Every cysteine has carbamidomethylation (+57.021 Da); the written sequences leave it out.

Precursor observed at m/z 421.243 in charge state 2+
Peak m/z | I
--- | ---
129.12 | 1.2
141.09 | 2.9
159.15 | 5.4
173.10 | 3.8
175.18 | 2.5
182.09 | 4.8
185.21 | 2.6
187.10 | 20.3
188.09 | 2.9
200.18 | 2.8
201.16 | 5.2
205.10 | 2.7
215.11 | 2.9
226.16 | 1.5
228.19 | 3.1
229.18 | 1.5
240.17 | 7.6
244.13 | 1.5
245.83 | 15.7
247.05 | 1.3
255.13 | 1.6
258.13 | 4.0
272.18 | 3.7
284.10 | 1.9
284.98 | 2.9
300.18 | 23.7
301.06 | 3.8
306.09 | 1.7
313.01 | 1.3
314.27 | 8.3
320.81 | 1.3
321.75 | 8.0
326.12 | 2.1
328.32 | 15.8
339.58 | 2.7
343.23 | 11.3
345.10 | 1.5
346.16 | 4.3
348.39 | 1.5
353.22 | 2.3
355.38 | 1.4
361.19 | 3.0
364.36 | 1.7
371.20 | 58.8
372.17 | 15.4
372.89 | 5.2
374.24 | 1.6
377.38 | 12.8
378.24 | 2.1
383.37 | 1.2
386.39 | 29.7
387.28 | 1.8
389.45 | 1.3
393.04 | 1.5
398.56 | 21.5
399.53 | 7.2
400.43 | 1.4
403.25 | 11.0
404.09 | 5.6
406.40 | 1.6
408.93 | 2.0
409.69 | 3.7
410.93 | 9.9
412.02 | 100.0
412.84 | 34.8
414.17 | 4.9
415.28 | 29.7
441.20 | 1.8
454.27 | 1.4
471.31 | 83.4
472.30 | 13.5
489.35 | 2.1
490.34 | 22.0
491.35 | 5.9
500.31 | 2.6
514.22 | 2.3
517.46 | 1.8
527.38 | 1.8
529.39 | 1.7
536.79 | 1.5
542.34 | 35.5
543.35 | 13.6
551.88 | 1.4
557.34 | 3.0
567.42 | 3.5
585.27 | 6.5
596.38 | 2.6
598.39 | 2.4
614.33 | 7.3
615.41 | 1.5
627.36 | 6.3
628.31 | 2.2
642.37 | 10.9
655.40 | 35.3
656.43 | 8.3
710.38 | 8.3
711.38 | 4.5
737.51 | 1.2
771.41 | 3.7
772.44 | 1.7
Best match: GELAPKNL
Match confidence: 99%
Other contenders: none in contention
Mods: none
Molecular formula: C37H64N10O12
Cleavages seen: 5 of 7
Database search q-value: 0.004
Precursor neutral mass: 840.471 Da
Order not shown by the fragments: G1-E2, P5-K6
Assignments: a2 = 159.15, b2 = 187.10, y2-H2O = 228.19, a3 = 272.18, b3 = 300.18, y6 2+ = 328.32, a4 = 343.23, b4-H2O = 353.22, b4 = 371.20, b4 iso1 = 372.17, prec-H2O 2+ = 412.02, y4 = 471.31, y4 iso1 = 472.30, y5 = 542.34, y5 iso1 = 543.35, b6 = 596.38, y6 = 655.40, y6 iso1 = 656.43, b7 = 710.38, b7 iso1 = 711.38

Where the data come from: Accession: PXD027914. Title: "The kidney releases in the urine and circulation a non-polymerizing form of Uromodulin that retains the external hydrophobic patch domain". Organism of origin: Homo sapiens. Conditions of this sample: method: Orbitrap Fusion Lumos, chymotrypsin digest, CID. The digest was prepared with chymotrypsin. Peptide fragmentation: CID. The fragment scans are low resolution (about ±0.5 m/z).